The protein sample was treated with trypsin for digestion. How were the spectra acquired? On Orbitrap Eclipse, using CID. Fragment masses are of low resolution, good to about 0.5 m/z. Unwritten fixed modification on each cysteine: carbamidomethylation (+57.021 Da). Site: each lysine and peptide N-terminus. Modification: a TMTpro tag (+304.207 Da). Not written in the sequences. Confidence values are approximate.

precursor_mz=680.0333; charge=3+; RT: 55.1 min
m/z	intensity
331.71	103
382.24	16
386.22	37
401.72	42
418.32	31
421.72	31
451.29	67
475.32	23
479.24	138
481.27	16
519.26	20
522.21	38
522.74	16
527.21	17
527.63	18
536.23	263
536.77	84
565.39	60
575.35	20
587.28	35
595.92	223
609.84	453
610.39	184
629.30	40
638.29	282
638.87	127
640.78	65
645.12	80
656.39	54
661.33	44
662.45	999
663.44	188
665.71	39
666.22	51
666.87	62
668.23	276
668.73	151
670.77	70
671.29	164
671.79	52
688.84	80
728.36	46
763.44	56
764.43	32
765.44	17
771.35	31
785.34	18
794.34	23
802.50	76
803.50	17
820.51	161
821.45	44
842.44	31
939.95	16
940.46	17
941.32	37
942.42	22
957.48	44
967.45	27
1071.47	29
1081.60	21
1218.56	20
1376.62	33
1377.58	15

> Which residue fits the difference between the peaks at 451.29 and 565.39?
gap=114.10; residue=asparagine (N); residue mass=114.04

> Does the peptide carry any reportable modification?
No modification to report.

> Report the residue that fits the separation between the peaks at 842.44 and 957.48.
gap=115.04; residue=aspartate (D); residue mass=115.03

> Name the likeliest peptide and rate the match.
ITHDADNFGTPNK
Confidence: 0.99
Other possibilities: none close

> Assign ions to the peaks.
| m/z | ion |
|---|---|
| 662.45 | y3 |
| 609.84 | b8^2+ |
| 638.29 | b9^2+ |
| 536.23 | b7^2+ |
| 663.44 | y3 isotope |
| 820.51 | y5 |
| 479.24 | b6^2+ |
| 331.71 | y3^2+ |
| 688.84 | b10^2+ |
| 451.29 | y1 |
| 565.39 | y2 |
| 763.44 | y4 |
| 656.39 | b3 |
| 728.36 | b11-H2O^2+ |
| 957.48 | b6 |
| 821.45 | y5 isotope |
| 629.30 | b9-H2O^2+ |
| 386.22 | b4^2+ |
| 1376.62 | b10 |
| 764.43 | y4 isotope |
| 418.32 | b1 |
| 842.44 | b5 |
| 421.72 | b5^2+ |
| 771.35 | b4 |
| 1071.47 | b7 |
| 967.45 | y6 |
| 475.32 | y6-H2O^2+ |
| 794.34 | b12^2+ |
| 1081.60 | y7 |
| 1218.56 | b8 |
| 1377.58 | b10 isotope |